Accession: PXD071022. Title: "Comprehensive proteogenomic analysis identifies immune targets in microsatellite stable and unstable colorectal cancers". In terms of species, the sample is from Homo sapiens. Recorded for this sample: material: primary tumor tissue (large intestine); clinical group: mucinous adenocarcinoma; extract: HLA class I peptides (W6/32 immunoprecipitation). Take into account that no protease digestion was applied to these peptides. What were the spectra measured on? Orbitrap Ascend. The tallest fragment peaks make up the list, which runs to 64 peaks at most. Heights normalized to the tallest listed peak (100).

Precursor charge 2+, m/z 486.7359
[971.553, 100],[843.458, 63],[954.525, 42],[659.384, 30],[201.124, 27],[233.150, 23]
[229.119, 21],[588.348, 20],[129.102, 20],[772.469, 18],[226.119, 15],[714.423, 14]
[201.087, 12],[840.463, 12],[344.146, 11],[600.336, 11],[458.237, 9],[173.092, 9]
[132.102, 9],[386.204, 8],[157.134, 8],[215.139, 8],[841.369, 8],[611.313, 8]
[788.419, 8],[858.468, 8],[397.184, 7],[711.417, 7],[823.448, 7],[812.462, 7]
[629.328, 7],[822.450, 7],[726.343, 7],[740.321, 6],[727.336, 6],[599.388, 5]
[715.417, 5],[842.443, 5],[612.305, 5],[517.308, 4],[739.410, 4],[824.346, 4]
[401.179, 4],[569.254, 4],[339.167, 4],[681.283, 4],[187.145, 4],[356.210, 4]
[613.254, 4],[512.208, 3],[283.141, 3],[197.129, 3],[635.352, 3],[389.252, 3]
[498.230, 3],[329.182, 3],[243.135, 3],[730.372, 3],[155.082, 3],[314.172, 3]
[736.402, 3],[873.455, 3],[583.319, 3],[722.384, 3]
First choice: VEDPQGNTI
Probability correct: 0.99
Mods: none; Calculated monoisotopic mass: 971.4560 Da; Share of listed intensity explained: 26%; Backbone bonds with an ion: 5 of 8; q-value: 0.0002; Protein match: Transmembrane emp24 domain-containing protein 3 (TMED3, Q9Y3Q3); Protein's organism: Homo sapiens; Neutral mass: 971.457 Da
Matched peaks:
m/z 132.102: y1
m/z 233.150: y2
m/z 629.328: y6
m/z 229.119: b2
m/z 344.146: b3
m/z 569.254: b5
m/z 740.321: b7
m/z 841.369: b8
m/z 215.139: y2-18
m/z 329.182: y3-18
m/z 386.204: y4-18
m/z 611.313: y6-18
m/z 612.305: y6-17
m/z 726.343: y7-18
m/z 824.346: b8-17
m/z 201.124: a2
m/z 283.141: int. PQG
m/z 397.184: int. PQGN
m/z 401.179: int. QGNT
m/z 498.230: int. PQGNT